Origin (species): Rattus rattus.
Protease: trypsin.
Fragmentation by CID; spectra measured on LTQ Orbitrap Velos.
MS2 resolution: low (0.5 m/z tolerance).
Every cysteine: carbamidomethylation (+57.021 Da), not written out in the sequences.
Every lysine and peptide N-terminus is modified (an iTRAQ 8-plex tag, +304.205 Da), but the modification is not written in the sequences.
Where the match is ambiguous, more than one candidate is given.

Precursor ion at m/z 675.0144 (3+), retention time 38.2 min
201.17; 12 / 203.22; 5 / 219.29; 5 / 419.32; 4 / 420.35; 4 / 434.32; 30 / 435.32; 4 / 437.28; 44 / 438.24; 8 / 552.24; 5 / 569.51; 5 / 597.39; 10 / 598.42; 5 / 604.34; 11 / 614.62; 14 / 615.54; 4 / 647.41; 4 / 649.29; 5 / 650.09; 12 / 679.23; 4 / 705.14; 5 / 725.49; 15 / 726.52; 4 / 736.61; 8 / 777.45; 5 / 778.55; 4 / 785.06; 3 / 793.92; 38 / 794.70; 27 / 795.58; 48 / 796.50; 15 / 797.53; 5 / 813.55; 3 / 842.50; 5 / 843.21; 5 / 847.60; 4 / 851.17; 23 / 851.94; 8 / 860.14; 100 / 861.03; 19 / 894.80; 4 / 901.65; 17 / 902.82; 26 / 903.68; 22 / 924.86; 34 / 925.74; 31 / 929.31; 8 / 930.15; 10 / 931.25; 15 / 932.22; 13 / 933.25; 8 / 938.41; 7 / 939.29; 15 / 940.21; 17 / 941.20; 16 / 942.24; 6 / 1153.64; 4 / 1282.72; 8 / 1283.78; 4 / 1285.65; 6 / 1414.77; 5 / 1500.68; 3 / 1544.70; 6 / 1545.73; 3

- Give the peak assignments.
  {"219.29": "y3^2", "419.32": "y3-18", "434.32": "b1", "435.32": "b1+i", "437.28": "y3", "438.24": "y3+i", "552.24": "y4", "569.51": "a2", "597.39": "b2", "598.42": "b2+i", "614.62": "y7^2", "649.29": "y5-17", "650.09": "y8^2", "725.49": "b3", "726.52": "b3+i", "736.61": "b7^2", "777.45": "y6-18", "785.06": "b8-18^2", "793.92": "b8^2", "795.58": "y10^2", "924.86": "b10^2"}

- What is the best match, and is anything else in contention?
  1) EYQAKENDFDR	very strong

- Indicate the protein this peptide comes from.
  Coatomer subunit epsilon (Cope_predicted, A6KA60, Rattus norvegicus), residues 266 to 276; number of other genes with the same peptide: 1.

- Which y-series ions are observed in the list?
  y3, y4, y7, y8 and y10.

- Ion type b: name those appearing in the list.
  b1, b2, b3, b7, b8 and b10.